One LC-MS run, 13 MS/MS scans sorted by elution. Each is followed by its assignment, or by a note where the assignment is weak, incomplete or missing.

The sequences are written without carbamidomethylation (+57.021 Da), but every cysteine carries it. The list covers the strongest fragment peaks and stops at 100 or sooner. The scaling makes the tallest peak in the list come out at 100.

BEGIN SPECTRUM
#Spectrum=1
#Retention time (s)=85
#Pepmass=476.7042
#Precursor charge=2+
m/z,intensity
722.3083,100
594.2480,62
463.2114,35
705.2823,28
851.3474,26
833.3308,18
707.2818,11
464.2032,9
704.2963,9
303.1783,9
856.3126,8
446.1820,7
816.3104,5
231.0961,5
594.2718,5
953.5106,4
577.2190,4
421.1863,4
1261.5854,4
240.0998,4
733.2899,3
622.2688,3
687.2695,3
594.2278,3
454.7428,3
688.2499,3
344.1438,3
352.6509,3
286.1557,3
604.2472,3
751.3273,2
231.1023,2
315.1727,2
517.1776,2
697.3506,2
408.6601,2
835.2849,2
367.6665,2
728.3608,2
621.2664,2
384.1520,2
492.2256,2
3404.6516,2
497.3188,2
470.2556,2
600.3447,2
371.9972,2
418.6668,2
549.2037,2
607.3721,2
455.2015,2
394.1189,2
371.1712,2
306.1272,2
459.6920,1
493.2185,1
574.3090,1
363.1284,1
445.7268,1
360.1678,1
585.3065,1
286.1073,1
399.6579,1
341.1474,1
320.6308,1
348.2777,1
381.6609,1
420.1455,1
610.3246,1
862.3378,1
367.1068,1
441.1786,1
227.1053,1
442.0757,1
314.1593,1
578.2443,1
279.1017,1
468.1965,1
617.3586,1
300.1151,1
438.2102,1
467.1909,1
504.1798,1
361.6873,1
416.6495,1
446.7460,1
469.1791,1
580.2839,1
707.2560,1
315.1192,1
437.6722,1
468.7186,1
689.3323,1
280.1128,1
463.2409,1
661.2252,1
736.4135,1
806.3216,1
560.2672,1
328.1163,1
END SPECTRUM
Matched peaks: [(303.1783, "y(2) +QR"), (463.2114, "y(3) +C"), (594.2480, "y(4) +M"), (722.3083, "y(5) +Q"), (851.3474, "y(6) +E"), (231.0961, "b(2) +TE"), (286.1557, "y(2)-NH3"), (446.1820, "y(3)-NH3"), (577.2190, "y(4)-NH3"), (705.2823, "y(5)-NH3"), (833.3308, "y(6)-H2O"), (341.1474, "b(3)-H2O"), (468.1965, "parent-NH3(2+)")]
Top candidate: TEQMCQR [strong]
Modified residues: only the fixed ones; Backbone bonds with an ion: 5 of 6; Neutral mass: 951.394 Da; Residues the ladder does not order: Q6-R7

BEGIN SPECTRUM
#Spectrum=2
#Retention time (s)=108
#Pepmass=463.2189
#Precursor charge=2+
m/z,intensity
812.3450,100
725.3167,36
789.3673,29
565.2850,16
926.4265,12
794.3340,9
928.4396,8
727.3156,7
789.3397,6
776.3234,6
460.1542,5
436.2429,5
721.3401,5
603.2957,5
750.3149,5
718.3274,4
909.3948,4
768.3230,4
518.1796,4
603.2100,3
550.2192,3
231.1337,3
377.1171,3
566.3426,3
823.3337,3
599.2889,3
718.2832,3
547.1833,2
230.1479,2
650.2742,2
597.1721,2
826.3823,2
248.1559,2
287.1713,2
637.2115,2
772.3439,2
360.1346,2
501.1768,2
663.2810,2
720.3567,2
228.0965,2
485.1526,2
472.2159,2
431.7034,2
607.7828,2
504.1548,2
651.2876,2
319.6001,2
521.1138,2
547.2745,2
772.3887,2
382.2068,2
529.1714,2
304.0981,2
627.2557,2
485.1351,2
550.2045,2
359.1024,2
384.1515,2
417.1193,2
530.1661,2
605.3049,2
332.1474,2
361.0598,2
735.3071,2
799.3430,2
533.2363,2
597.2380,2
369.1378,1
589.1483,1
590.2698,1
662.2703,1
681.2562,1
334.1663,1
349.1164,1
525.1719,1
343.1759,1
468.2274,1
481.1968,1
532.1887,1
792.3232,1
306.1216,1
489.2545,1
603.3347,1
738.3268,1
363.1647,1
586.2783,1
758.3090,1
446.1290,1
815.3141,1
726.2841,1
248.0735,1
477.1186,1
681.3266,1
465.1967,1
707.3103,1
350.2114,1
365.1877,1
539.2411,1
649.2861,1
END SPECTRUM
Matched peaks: [(248.1559, "y(2) +TK"), (436.2429, "y(4) +ST"), (565.2850, "y(5) +E"), (725.3167, "y(6) +C"), (363.1647, "y(6)(2+)"), (812.3450, "y(7) +S"), (230.1479, "y(2)-H2O"), (231.1337, "y(2)-NH3"), (547.2745, "y(5)-H2O"), (707.3103, "y(6)-H2O"), (794.3340, "y(7)-H2O"), (248.0735, "int. SC"), (359.1024, "int. SCE-H2O"), (377.1171, "int. SCE")]
Top candidate: ISCESTTK [strong]
Modified residues: only the fixed ones; Backbone bonds with an ion: 5 of 7; Neutral mass: 924.423 Da; Residues the ladder does not order: S5-T6, T7-K8

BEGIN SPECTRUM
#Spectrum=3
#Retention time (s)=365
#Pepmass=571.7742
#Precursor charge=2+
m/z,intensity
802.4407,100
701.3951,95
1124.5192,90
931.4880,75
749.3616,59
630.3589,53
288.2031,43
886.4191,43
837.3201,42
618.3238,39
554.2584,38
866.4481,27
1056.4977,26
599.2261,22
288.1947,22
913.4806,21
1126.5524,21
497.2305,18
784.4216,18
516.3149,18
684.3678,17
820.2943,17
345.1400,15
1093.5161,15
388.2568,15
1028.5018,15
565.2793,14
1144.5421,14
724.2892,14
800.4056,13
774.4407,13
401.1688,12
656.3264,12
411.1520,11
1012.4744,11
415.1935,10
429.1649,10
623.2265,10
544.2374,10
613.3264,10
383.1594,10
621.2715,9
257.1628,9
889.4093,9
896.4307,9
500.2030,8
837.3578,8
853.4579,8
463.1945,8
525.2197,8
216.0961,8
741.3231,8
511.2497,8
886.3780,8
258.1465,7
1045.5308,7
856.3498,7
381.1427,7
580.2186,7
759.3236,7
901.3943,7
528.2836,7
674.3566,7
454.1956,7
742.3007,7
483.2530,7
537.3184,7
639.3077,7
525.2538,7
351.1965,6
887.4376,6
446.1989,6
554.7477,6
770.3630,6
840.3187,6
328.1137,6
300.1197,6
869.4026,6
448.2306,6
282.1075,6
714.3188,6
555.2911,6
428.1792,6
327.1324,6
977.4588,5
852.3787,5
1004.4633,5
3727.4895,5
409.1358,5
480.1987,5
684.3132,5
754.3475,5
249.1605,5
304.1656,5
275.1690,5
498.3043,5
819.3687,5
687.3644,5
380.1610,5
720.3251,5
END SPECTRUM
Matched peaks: [(288.2031, "y(2) +IR"), (618.3238, "y(5) +NTD"), (749.3616, "y(6) +M"), (886.4191, "y(7) +H"), (525.2197, "b(4)"), (428.1792, "b(7)(2+) +NTD"), (869.4026, "y(7)-NH3"), (837.3201, "b(7)-H2O"), (497.2305, "a(4)")]
Top candidate: QQHMNTDIR [weak]
Neutral mass: 1141.534 Da

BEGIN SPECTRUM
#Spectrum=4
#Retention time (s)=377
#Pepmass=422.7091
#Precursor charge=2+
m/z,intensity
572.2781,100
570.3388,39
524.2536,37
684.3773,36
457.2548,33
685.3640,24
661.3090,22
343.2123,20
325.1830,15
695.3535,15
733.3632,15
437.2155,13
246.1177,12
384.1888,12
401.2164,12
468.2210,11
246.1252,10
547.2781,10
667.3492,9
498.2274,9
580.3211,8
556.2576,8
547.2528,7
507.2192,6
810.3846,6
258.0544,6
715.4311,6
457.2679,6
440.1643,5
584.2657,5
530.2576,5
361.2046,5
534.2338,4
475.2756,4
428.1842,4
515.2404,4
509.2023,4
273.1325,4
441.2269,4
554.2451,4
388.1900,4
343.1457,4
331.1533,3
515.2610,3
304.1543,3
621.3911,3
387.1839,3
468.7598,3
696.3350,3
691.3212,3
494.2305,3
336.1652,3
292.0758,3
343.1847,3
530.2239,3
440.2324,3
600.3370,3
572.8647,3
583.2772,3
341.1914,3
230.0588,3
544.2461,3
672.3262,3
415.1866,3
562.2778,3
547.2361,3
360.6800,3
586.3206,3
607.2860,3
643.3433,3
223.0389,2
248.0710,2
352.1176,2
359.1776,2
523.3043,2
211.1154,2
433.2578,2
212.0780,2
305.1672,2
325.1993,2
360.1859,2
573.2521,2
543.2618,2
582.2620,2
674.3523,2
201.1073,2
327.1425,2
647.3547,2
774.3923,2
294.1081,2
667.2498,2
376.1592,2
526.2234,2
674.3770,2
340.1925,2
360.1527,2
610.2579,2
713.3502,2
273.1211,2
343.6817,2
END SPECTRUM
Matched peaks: [(343.2123, "y(3) +PAR"), (457.2548, "y(4) +N"), (570.3388, "y(5) +I"), (684.3773, "y(6) +N"), (325.1993, "y(3)-H2O"), (440.2324, "y(4)-NH3"), (667.3492, "y(6)-NH3"), (258.0544, "b(2)-NH3")]
Top candidate: CNINPAR [moderate]
Neutral mass: 843.404 Da

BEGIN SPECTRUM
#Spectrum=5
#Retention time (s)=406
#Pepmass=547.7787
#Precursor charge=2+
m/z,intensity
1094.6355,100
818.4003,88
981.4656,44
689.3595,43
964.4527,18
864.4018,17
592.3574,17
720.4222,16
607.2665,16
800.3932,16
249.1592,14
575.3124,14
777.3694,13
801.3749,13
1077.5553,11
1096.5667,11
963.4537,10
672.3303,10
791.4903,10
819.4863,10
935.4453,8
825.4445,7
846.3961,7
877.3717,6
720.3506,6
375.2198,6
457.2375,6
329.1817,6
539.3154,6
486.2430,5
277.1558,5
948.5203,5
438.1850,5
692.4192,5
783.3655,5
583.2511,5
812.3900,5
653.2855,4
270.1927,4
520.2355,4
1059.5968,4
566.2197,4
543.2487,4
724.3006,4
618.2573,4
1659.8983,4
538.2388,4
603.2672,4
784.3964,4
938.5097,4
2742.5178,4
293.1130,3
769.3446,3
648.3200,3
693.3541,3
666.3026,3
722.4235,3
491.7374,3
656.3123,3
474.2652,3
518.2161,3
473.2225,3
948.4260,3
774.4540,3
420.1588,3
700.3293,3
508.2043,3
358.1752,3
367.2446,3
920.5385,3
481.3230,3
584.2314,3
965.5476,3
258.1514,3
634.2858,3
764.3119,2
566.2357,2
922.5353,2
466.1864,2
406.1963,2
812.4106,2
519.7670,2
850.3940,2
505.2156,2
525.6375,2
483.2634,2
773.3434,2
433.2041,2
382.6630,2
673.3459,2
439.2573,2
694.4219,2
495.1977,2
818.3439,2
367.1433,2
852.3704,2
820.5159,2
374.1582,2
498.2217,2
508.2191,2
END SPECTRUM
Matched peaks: [(474.2652, "y(4)"), (575.3124, "y(5) +T"), (689.3595, "y(6) +N"), (818.4003, "y(7) +E"), (981.4656, "y(8) +Y"), (277.1558, "b(2) +LY"), (406.1963, "b(3) +E"), (520.2355, "b(4) +N"), (948.4260, "b(8)"), (329.1817, "y(3)-NH3"), (457.2375, "y(4)-NH3"), (672.3303, "y(6)-NH3"), (800.3932, "y(7)-H2O"), (801.3749, "y(7)-NH3"), (963.4537, "y(8)-H2O"), (964.4527, "y(8)-NH3"), (603.2672, "b(5)-H2O"), (249.1592, "a(2)"), (508.2043, "int. YENT")]
Top candidate: LYENTQQAK [very strong]
Modified residues: none; Backbone bonds with an ion: 6 of 8; Neutral mass: 1093.543 Da; Residues the ladder does not order: Q6-A8

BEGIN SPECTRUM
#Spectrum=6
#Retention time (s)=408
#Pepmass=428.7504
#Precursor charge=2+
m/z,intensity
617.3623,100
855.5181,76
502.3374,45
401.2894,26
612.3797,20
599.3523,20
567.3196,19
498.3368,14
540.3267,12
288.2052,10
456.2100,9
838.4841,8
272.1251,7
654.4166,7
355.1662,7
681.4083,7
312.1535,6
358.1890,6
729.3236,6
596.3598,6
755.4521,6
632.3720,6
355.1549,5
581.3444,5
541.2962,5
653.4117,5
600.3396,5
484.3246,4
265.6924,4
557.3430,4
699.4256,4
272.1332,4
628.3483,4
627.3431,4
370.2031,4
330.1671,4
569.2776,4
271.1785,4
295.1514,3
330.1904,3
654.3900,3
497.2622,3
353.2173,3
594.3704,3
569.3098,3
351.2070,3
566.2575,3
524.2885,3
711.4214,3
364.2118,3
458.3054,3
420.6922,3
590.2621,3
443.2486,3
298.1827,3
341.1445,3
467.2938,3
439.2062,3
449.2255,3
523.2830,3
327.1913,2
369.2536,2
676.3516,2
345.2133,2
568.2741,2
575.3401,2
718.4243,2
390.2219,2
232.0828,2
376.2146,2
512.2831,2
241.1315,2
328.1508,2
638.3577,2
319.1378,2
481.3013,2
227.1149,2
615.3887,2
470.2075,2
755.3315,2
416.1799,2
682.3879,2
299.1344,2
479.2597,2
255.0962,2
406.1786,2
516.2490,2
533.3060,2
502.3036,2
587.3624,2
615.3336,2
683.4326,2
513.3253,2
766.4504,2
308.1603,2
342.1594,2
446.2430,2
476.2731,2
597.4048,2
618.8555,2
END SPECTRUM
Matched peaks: [(288.2052, "y(2) +IR"), (401.2894, "y(3) +L"), (502.3374, "y(4) +T"), (617.3623, "y(5) +D"), (355.1662, "b(3) +(pyro)-QKD"), (456.2100, "b(4) +T"), (682.3879, "b(6) +LI"), (271.1785, "y(2)-NH3"), (484.3246, "y(4)-H2O"), (599.3523, "y(5)-H2O"), (600.3396, "y(5)-NH3"), (654.3900, "a(6)"), (330.1671, "int. DTL")]
Top candidate: (pyro)-QKDTLIR [moderate]
Neutral mass: 855.486 Da

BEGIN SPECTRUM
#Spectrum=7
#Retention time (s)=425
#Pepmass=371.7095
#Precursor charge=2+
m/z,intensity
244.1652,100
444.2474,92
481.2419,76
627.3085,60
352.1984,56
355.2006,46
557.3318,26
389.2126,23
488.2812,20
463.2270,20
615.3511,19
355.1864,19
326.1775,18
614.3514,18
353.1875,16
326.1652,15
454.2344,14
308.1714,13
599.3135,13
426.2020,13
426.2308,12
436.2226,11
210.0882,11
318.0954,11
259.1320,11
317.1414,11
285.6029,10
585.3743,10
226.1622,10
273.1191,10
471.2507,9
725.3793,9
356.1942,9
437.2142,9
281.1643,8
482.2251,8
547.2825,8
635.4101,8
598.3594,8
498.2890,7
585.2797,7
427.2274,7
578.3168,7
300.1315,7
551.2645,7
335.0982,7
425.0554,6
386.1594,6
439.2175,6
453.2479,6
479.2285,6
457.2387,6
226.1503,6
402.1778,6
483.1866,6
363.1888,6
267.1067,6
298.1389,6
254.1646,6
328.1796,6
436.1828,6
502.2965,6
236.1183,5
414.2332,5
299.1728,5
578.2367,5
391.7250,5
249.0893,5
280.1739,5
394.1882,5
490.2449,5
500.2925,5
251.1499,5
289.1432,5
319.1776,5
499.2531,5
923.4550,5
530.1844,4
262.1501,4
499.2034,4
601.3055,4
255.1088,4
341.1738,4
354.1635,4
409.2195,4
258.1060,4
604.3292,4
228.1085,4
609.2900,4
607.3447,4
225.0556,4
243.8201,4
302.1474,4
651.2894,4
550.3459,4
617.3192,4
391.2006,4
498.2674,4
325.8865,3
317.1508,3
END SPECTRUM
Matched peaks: [(244.1652, "y(2) +PK"), (444.2474, "y(4) +AE"), (557.3318, "y(5) +L"), (614.3514, "y(6) +G"), (299.1728, "b(3) +QGL"), (499.2531, "b(5) +AE"), (355.2006, "y(3)-H2O"), (281.1643, "b(3)-H2O"), (352.1984, "b(4)-H2O"), (353.1875, "b(4)-NH3"), (481.2419, "b(5)-H2O"), (482.2251, "b(5)-NH3"), (298.1389, "int. AEP")]
Top candidate: QGLAEPK [very weak]
Neutral mass: 741.404 Da

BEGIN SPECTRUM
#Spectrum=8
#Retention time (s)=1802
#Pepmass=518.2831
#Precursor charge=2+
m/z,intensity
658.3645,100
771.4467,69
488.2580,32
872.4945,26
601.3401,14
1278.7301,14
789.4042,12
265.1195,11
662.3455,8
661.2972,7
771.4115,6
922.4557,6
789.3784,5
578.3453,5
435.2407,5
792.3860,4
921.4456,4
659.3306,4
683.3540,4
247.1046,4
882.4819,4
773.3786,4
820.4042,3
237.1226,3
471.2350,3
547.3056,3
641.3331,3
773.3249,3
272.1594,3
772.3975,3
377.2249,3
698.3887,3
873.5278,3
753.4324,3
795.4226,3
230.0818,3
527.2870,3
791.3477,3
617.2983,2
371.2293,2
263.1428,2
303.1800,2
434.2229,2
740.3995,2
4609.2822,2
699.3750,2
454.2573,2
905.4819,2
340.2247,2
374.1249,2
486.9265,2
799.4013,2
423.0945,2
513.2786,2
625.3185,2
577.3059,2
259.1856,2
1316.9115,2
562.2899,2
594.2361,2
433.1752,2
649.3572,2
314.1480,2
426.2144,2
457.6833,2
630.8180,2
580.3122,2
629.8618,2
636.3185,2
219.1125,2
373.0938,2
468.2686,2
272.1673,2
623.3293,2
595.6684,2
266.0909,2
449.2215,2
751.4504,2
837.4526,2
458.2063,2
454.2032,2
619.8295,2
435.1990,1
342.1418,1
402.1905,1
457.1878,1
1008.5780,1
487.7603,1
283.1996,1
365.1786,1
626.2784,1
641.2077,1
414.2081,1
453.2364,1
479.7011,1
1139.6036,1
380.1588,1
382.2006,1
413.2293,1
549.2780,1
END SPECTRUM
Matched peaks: [(303.1800, "y(2) +QR"), (488.2580, "y(4) +GQ"), (601.3401, "y(5) +L"), (658.3645, "y(6) +G"), (771.4467, "y(7) +I"), (872.4945, "y(8) +T"), (265.1195, "b(2) +YT"), (413.2293, "y(3)-H2O"), (414.2081, "y(3)-NH3"), (471.2350, "y(4)-NH3"), (641.3331, "y(6)-NH3"), (247.1046, "b(2)-H2O"), (237.1226, "a(2)"), (272.1594, "int. TIG"), (314.1480, "int. GQQ")]
Top candidate: YTIGLGQQR [very strong]
Modified residues: none; Backbone bonds with an ion: 6 of 8; Neutral mass: 1034.552 Da; Residues the ladder does not order: G6-Q7, Q8-R9

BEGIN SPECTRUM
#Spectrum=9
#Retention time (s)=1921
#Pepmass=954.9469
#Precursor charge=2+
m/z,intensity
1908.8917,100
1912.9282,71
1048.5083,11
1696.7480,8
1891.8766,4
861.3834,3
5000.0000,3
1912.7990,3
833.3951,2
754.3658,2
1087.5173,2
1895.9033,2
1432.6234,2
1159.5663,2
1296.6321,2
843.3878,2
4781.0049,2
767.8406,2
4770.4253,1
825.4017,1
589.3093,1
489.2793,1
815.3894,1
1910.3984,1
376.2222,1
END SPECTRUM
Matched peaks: [(1048.5083, "y(8)"), (1432.6234, "y(11) +CSH"), (1696.7480, "y(13) +YT"), (376.2222, "b(3) +IVY"), (861.3834, "b(7)"), (843.3878, "b(7)-H2O"), (833.3951, "a(7)"), (1908.8917, "parent")]
Top candidate: IVYTCSHPEYNQELR [strong]
Modified residues: only the fixed ones; Backbone bonds with an ion: 4 of 14; Neutral mass: 1907.879 Da; Residues the ladder does not order: I1-V2, C5-H7, P8-R15

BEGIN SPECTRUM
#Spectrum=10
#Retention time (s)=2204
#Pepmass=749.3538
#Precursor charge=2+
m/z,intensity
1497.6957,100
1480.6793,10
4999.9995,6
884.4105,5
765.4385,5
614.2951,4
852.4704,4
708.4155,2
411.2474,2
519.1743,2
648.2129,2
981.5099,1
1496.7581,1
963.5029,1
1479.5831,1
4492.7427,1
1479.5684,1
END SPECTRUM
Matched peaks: [(614.2951, "y(4)"), (884.4105, "b(8)"), (1497.6957, "parent")]
Top candidate: RPGESELDFYER [weak]
Neutral mass: 1496.693 Da

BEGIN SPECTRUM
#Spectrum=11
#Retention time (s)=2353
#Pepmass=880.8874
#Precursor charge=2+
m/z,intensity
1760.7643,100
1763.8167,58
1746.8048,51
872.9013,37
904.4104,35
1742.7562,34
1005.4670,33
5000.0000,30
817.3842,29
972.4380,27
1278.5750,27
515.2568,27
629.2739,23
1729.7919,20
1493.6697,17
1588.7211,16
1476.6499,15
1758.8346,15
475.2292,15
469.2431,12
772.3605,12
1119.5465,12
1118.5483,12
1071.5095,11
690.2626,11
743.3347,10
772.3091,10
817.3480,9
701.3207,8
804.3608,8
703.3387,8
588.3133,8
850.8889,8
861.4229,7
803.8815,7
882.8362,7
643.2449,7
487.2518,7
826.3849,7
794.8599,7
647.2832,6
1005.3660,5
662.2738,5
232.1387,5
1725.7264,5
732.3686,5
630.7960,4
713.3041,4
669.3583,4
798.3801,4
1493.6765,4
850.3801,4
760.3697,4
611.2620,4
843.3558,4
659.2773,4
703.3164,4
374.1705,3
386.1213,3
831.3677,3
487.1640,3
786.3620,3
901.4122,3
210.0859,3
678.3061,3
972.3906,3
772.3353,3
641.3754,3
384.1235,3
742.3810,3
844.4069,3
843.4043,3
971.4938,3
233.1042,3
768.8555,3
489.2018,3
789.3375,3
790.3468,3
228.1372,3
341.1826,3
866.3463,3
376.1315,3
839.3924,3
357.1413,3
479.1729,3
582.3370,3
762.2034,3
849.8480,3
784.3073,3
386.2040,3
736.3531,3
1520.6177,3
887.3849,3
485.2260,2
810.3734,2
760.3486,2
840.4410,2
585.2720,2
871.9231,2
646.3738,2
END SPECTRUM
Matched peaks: [(515.2568, "y(4)"), (701.3207, "y(6) +AD"), (772.3605, "y(7) +A"), (901.4122, "y(8) +E"), (972.4380, "y(9) +A"), (1071.5095, "y(10) +V"), (690.2626, "b(5)"), (789.3375, "b(6) +V"), (487.1640, "b(4)-NH3"), (772.3091, "b(6)-NH3"), (843.3558, "b(7)-NH3"), (972.3906, "b(8)-NH3"), (662.2738, "a(5)"), (1760.7643, "parent"), (790.3468, "b(6) 13C")]
Top candidate: QNCTWVAEAADPNER [strong]
Modified residues: only the fixed ones; Backbone bonds with an ion: 6 of 14; Neutral mass: 1759.760 Da; Residues the ladder does not order: Q1-W5, A10-D11, P12-R15

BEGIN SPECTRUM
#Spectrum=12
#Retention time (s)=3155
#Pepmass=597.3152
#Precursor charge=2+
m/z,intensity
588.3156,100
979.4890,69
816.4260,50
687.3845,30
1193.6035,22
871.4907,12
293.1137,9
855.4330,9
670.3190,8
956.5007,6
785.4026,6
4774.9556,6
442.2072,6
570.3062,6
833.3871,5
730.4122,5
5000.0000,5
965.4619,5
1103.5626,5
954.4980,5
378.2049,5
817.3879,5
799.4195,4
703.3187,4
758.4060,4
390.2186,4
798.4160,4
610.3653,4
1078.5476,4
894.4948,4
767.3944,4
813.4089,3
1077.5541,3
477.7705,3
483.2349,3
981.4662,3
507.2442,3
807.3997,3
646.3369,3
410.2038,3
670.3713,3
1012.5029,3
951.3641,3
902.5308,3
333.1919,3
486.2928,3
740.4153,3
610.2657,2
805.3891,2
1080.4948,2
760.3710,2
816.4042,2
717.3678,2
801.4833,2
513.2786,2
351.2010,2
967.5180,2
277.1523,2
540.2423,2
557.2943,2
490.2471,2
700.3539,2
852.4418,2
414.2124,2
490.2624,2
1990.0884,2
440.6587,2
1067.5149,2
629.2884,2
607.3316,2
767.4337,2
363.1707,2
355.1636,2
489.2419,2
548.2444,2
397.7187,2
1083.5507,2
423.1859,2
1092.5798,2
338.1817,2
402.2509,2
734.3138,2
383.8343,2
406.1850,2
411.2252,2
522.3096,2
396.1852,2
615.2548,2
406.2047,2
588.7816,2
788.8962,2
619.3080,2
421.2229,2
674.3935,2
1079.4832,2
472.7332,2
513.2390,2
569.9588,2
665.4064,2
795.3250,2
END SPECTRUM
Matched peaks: [(687.3845, "y(5)"), (816.4260, "y(6) +E"), (979.4890, "y(7) +Y"), (490.2471, "y(7)(2+)"), (1092.5798, "y(8) +L"), (378.2049, "b(3) +TLY"), (507.2442, "b(4) +E"), (798.4160, "y(6)-H2O"), (489.2419, "b(4)-H2O"), (588.3156, "parent-H2O(2+)"), (293.1137, "int. YE")]
Top candidate: TLYEEWPKK [weak]
Neutral mass: 1192.616 Da

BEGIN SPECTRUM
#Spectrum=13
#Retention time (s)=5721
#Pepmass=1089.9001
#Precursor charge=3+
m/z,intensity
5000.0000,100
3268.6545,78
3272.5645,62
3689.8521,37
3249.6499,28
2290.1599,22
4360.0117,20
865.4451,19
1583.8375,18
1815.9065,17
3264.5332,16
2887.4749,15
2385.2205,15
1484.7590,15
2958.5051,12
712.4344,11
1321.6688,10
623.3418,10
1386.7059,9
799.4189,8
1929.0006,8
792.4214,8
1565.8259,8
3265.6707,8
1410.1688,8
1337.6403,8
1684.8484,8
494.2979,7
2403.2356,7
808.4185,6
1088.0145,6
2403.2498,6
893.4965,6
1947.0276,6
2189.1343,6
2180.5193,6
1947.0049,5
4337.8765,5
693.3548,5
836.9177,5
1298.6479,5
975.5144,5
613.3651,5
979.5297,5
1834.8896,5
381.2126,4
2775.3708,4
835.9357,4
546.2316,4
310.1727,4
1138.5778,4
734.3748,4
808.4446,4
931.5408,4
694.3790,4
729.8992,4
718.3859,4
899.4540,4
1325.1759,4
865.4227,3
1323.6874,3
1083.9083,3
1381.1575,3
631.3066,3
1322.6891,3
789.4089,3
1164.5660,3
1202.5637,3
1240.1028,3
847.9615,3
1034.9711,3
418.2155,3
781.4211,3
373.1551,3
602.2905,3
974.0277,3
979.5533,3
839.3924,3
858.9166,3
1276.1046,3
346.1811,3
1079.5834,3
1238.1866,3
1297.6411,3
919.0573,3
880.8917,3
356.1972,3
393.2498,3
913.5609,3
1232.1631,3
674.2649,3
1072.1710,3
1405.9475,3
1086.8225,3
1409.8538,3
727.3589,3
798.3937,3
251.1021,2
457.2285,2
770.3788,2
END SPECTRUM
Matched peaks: [(310.1727, "y(2) +YK"), (381.2126, "y(3) +A"), (494.2979, "y(4) +L"), (623.3418, "y(5) +E"), (694.3790, "y(6) +A"), (808.4185, "y(7) +N"), (865.4451, "y(8) +G"), (1079.5834, "y(10) +TL"), (1321.6688, "y(12) +QN"), (799.4189, "y(14)(2+) +YI"), (1684.8484, "y(15) +S"), (613.3651, "b(6)"), (712.4344, "b(7) +V"), (693.3548, "b(13)(2+)"), (1484.7590, "b(14) +V"), (1583.8375, "b(15) +V"), (792.4214, "b(15)(2+)"), (835.9357, "b(16)(2+) +S"), (1947.0049, "b(18) +YI"), (2189.1343, "b(20) +QN"), (2290.1599, "b(21) +T"), (2403.2356, "b(22) +L"), (2887.4749, "b(27)"), (2958.5051, "b(28) +A"), (734.3748, "b(14)-NH3(2+)"), (1565.8259, "b(15)-H2O"), (1815.9065, "b(17)-H2O"), (1929.0006, "b(18)-H2O"), (2385.2205, "b(22)-H2O"), (1083.9083, "parent-H2O(3+)")]
Top candidate: KGQVLSVSIDEDNVVSYIQNTLGNAELAYK [weak]; alternatively KGQVLSVSVDEENVVSYIQNTLGNAELAYK [very weak]
Another sequence also explains some of the peaks.
Neutral mass: 3266.678 Da

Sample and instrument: Sample: Adineta vaga. Digest: trypsin. Instrument of acquisition: timsTOF Pro.